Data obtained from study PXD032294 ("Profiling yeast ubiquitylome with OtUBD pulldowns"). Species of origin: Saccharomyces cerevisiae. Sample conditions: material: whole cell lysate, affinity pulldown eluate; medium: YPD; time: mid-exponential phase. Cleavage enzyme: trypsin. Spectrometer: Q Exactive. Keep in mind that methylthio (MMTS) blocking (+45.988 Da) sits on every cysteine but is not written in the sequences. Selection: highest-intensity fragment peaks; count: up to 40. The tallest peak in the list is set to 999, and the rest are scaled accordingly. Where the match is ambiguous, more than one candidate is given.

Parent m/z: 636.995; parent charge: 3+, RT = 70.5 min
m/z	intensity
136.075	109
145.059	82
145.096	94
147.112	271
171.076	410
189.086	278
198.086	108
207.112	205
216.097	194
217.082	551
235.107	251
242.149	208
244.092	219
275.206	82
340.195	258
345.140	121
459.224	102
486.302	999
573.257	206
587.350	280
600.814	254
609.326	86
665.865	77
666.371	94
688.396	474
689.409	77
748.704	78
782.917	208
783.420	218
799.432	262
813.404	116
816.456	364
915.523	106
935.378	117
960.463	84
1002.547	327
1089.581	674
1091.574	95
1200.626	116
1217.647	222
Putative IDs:
1. TDQSFLQSSVQTTPNKK (99%)
PTMs: none; Chemical formula: C81H133N23O30; Explained intensity: 83%; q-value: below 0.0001; Protein match: Antagonist of mitotic exit network protein 1 (AMN1, P38285); Residues: 81-97; Observed mass: 1907.963 Da; Stretches of unproven order: T1-D2, S4-F5, P14-N15
Annotated peaks: 147.112 [y1], 189.086 [a2], 198.086 [internal QS-18], 207.112 [internal SF-28], 216.097 [internal QS], 217.082 [b2], 235.107 [internal SF], 242.149 [internal LQ], 244.092 [internal DQ], 275.206 [y2], 340.195 [internal PNK], 345.140 [b3], 486.302 [y4], 587.350 [y5], 600.814 [y11-17(2+)], 609.326 [y11(2+)], 665.865 [y12(2+)], 666.371 [y12(2+) 13C], 688.396 [y6], 782.917 [y14(2+)], 783.420 [y14(2+) 13C], 799.432 [y7-17], 816.456 [y7], 915.523 [y8], 1002.547 [y9], 1089.581 [y10], 1200.626 [y11-17], 1217.647 [y11]